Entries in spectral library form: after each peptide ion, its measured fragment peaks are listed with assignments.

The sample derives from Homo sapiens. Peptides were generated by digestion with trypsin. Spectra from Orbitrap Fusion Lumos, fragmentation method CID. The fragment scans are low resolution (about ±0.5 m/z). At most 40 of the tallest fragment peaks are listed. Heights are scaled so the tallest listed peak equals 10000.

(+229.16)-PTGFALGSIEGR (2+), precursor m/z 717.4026
230.19/2065 232.13/2710[y2]
400.35/632[a2] 428.33/1246[b2]
485.33/1032[b3] 561.33/616[y5]
601.39/580[y6-NH3] 604.42/1160[a4]
618.37/2646[y6] 632.40/2764[b4]
656.34/688 681.42/1857
694.48/608 695.46/3613
696.46/867 699.45/723
702.47/735 703.47/4094[b5]
708.45/6704[p-H2O(2+)] 731.44/1514[y7]
802.55/2561[y8] 816.50/3638[b6]
873.57/1738[b7] 942.59/1615[b8-H2O]
949.60/2017[y9] 960.65/3101[b8]
1006.64/3408[y10] 1055.69/1328[b9-H2O]
1073.73/2238[b9] 1107.65/1808[y11]
1174.81/635[a10] 1202.78/10000[b10]
1204.71/6938 1258.75/656
1259.72/1963[b11] 1275.74/4893
1276.71/5679 1277.76/2489
1278.69/2861 1279.73/3694
Conf.: very strong

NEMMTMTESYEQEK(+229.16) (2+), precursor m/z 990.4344
375.24/2068[b3] 376.31/3389[y1]
505.40/2159[y2] 506.25/1490[b4]
633.45/3608[y3] 634.36/1709[y3 13C]
720.37/1882[b6-H2O] 738.27/1542[b6]
762.52/4490[y4] 763.54/2529[y4 13C]
804.27/1536 821.41/1433[b7-H2O]
822.41/1458[b7-NH3] 839.36/1339[b7]
860.43/1963 869.55/2996
925.55/3423[y5] 926.55/3281
950.51/1633[b8-H2O] 951.45/1930[b8-NH3]
952.41/1459[b8-NH3 13C] 968.53/1211[b8]
973.15/3665 1012.56/5889[y6]
1013.56/7124 1141.63/3359[y7]
1142.59/4890 1201.60/1904
1225.68/1440[y8-NH3] 1242.70/5459[y8]
1243.65/10000 1348.54/1406
1373.75/1591[y9] 1374.73/4258
1457.77/1471[y10-NH3] 1474.75/2115[y10]
1475.73/4983[b12] 1476.59/2062[b12 13C]
1605.71/4563[y11] 1606.76/2041[y11 13C]
Conf.: very strong